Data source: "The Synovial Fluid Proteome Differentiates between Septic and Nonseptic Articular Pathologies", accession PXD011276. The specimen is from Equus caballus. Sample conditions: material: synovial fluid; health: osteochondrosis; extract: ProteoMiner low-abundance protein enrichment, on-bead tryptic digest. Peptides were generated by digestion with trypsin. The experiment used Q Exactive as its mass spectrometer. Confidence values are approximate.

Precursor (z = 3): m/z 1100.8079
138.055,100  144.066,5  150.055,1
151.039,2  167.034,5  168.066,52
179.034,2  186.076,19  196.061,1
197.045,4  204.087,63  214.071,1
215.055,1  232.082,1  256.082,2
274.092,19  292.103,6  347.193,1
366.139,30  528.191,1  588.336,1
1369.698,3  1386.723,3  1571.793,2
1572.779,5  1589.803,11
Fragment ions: no assignments
Candidates, best first: unidentified
Measured neutral mass: 3299.402 Da